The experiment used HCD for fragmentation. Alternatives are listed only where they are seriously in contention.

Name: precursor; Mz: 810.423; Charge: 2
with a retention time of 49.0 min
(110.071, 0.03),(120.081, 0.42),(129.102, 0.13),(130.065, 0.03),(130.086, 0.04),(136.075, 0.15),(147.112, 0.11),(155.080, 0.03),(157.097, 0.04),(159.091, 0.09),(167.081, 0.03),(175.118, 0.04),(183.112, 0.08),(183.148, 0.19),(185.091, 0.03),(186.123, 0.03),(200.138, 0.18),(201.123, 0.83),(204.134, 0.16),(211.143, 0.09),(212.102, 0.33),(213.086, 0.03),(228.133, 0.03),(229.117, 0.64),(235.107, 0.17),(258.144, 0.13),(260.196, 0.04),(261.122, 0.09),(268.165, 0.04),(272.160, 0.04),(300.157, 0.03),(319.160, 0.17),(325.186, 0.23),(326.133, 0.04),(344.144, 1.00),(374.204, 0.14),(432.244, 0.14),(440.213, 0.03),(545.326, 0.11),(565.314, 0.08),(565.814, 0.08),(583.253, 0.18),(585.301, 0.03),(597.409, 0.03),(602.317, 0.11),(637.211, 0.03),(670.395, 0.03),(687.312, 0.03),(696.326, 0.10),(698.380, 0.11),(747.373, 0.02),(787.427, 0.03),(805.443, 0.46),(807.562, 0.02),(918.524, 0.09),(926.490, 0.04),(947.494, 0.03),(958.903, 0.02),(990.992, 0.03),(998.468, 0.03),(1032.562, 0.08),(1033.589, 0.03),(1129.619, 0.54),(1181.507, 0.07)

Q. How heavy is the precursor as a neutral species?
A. In daltons, 1618.831, from (m/z − 1.00728) × 2.

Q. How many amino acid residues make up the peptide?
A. A total of 14 residues.

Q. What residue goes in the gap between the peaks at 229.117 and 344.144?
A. Peak-to-peak difference 115.027; matches aspartate (D), residue mass 115.027.

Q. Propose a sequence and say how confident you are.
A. DLDFPNLPYLLDGK
Match confidence: 99%

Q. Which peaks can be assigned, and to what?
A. F immonium at 120.081 | y1-H2O at 129.102 | y1-NH3 at 130.086 | Y immonium at 136.075 | y1 at 147.112 | internal LP-CO at 183.148 | y2-H2O at 186.123 | internal NL-CO at 200.138 | a2 at 201.123 | y2 at 204.134 | internal LP at 211.143 | internal PN at 212.102 | internal NL at 228.133 | b2 at 229.117 | internal PY at 261.122 | y3 at 319.160 | internal PNL at 325.186 | b3-H2O at 326.133 | b3 at 344.144 | internal LPY at 374.204 | y4 at 432.244 | y5 at 545.326 | y10^2 at 565.314 | y10^2 iso1 at 565.814 | internal PNLPY at 585.301 | internal PYLLD at 602.317 | internal PNLPYL at 698.380 | y7-H2O at 787.427 | y7 at 805.443 | y8 at 918.524 | y9 at 1032.562 | y10 at 1129.619

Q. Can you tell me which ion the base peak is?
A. The signal at m/z 344.144 is annotated b3: the first 3 residues (DLD), charge 1+.

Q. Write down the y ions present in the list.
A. y1, y2, y3, y4, y5, y7, y8, y9 and y10.

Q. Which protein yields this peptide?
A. Glutathione S-transferase Mu 3 (GSTM3, P21266), residues 58 to 71.